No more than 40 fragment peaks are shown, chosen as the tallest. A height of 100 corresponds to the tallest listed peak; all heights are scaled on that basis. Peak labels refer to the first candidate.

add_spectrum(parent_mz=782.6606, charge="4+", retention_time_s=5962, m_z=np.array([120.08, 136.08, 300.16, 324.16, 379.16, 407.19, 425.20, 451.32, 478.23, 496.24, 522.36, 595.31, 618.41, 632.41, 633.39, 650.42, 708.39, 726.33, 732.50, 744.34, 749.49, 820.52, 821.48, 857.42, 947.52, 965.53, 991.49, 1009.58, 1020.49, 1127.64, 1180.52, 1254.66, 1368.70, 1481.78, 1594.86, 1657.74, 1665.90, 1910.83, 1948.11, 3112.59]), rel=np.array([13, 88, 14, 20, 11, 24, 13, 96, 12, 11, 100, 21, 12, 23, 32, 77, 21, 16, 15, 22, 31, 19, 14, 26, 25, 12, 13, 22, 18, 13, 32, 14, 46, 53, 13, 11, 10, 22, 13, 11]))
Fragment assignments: {"451.32": "y1 +K[TMTpro]", "522.36": "y2 +A", "650.42": "y3 +Q", "749.49": "y4 +V", "820.52": "y5 +A", "1127.64": "y8 +GSY", "1948.11": "y16", "300.16": "b3 +EGI", "744.34": "b7", "857.42": "b8 +I", "1020.49": "b9 +Y", "1180.52": "b10 +C[Carbamidomethyl]", "632.41": "y3-H2O", "633.39": "y3-NH3", "726.33": "b7-H2O", "1657.74": "b15-H2O", "324.16": "int. PPE", "379.16": "int. GSYA", "425.20": "int. PPET", "496.24": "int. PPETA", "595.31": "int. PPETAV", "136.08": "imm Y"}
Putative IDs: {"EGILSDEIYC[Carbamidomethyl]PPETAVLLGSYAVQAK[TMTpro]": "very likely"}
PTMs: carbamidomethylation on C10 and a TMTpro tag on K26
Formula: C134[13C]7H224N30[15N]2O45S
Mass error: +0.4 ppm
Bond coverage: 11 of 25
Protein match: Ezrin (Ezr, P31977)
Location: 108-133
Taxon: Rattus norvegicus
Observed mass: 3126.613 Da
Order not shown by the fragments: E1-I3, L4-E7, P11-L18, G19-Y21

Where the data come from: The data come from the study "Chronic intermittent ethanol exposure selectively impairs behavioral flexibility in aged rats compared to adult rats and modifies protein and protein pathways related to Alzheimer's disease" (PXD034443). The sample derives from Rattus norvegicus. Experimental condition: material: hippocampus; time: young adult (8 weeks old at start); tmt mix: ethanol gavage and water gavage rats; fraction: 21. Cleavage enzyme: trypsin. Acquired on Q Exactive HF.